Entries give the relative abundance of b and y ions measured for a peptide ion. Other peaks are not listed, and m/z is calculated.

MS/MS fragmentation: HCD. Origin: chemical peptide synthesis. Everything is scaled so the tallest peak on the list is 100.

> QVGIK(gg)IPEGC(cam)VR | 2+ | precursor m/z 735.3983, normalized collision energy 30
mass = 175.12, abundance = 3, ion = y1
mass = 228.13, abundance = 6, ion = b2
mass = 274.19, abundance = 2, ion = y2
mass = 285.16, abundance = 6, ion = b3
mass = 398.24, abundance = 3, ion = b4
mass = 491.24, abundance = 8, ion = y4
mass = 536.78, abundance = 4, ion = y8 2+
mass = 593.32, abundance = 2, ion = y9 2+
mass = 620.28, abundance = 2, ion = y5
mass = 621.83, abundance = 2, ion = y10 2+
mass = 640.38, abundance = 2, ion = b5
mass = 717.33, abundance = 100, ion = y6
mass = 753.46, abundance = 3, ion = b6
mass = 830.42, abundance = 28, ion = y7
mass = 1072.56, abundance = 21, ion = y8
mass = 1185.64, abundance = 2, ion = y9
mass = 1242.66, abundance = 16, ion = y10

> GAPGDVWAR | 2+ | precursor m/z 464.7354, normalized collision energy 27
mass = 129.07, abundance = 2, ion = b2
mass = 400.71, abundance = 100, ion = y7 2+
mass = 432.24, abundance = 4, ion = y3
mass = 531.30, abundance = 3, ion = y4
mass = 646.33, abundance = 4, ion = y5
mass = 703.35, abundance = 12, ion = y6
mass = 800.40, abundance = 6, ion = y7

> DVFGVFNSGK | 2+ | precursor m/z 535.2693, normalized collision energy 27
mass = 204.13, abundance = 1, ion = y2
mass = 215.10, abundance = 39, ion = b2
mass = 291.17, abundance = 5, ion = y3
mass = 326.18, abundance = 2, ion = y6 2+
mass = 362.17, abundance = 5, ion = b3
mass = 405.21, abundance = 7, ion = y4
mass = 419.19, abundance = 11, ion = b4
mass = 428.22, abundance = 46, ion = y8 2+
mass = 518.26, abundance = 3, ion = b5
mass = 552.28, abundance = 42, ion = y5
mass = 651.35, abundance = 19, ion = y6
mass = 708.37, abundance = 74, ion = y7
mass = 855.44, abundance = 100, ion = y8

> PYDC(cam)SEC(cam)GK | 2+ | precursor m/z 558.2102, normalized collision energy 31
mass = 147.11, abundance = 10, ion = y1
mass = 204.13, abundance = 13, ion = y2
mass = 261.12, abundance = 29, ion = b2
mass = 364.16, abundance = 32, ion = y3
mass = 376.15, abundance = 19, ion = b3
mass = 493.21, abundance = 9, ion = y4
mass = 509.68, abundance = 4, ion = y8 2+
mass = 536.18, abundance = 4, ion = b4
mass = 580.24, abundance = 15, ion = y5
mass = 623.21, abundance = 1, ion = b5
mass = 740.27, abundance = 34, ion = y6
mass = 752.26, abundance = 2, ion = b6
mass = 855.30, abundance = 100, ion = y7
mass = 912.29, abundance = 1, ion = b7
mass = 1018.36, abundance = 80, ion = y8

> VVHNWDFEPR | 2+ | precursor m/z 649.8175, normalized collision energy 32
mass = 175.12, abundance = 5, ion = y1
mass = 199.14, abundance = 3, ion = b2
mass = 272.17, abundance = 69, ion = y2
mass = 336.20, abundance = 31, ion = b3
mass = 401.21, abundance = 3, ion = y3
mass = 450.25, abundance = 8, ion = b4
mass = 548.28, abundance = 30, ion = y4
mass = 550.75, abundance = 100, ion = y8 2+
mass = 600.28, abundance = 10, ion = y9 2+
mass = 636.33, abundance = 2, ion = b5
mass = 663.31, abundance = 16, ion = y5
mass = 751.35, abundance = 4, ion = b6
mass = 849.39, abundance = 38, ion = y6
mass = 898.42, abundance = 2, ion = b7
mass = 963.43, abundance = 69, ion = y7
mass = 1027.46, abundance = 4, ion = b8
mass = 1100.49, abundance = 22, ion = y8